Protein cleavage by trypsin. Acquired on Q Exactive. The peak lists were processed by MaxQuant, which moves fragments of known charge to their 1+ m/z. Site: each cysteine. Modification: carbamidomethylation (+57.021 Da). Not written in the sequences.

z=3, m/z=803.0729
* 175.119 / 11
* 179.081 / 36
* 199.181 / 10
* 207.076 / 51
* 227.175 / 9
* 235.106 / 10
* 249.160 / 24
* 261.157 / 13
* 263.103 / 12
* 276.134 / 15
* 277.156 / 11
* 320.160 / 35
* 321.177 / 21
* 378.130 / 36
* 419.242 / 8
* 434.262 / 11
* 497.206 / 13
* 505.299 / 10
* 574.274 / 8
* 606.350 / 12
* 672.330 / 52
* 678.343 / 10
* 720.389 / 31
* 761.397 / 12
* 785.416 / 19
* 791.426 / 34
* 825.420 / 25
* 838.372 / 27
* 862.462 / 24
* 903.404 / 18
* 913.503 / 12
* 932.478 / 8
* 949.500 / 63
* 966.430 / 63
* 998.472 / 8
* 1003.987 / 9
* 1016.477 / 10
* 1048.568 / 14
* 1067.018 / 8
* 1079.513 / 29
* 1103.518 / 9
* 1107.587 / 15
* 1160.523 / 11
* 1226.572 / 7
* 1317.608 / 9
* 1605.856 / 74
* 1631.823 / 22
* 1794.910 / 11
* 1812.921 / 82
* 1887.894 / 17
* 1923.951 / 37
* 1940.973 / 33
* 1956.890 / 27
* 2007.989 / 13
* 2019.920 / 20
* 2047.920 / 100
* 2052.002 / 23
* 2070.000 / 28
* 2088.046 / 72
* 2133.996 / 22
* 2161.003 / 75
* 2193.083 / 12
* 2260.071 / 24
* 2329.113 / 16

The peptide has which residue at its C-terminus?
Residue: lysine (K).

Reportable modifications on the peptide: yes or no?
No reportable modification.

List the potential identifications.
TISVDELGRDCIVSAANTALSSK, probability 0.99

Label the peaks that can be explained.
2088.046: y20-H2O; 949.500: y10; 791.426: y8; 720.389: y7; 2070.000: b20-NH3; 825.420: y16(2+); 862.462: y9; 1631.823: y16-H2O; 321.177: y3; 1048.568: y11; 606.350: y6; 2193.083: y21; 434.262: y4; 505.299: y5; 1003.987: y19(2+); 932.478: y10-NH3

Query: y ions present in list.
y3, y4, y5, y6, y7, y8, y9, y10, y11, y16, y19 and y21.

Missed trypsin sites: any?
No cut occurred after R9, so the count is 1.

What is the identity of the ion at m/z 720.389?
The ion y7 accounts for m/z 720.389: the last 7 residues (NTALSSK), charge 1+.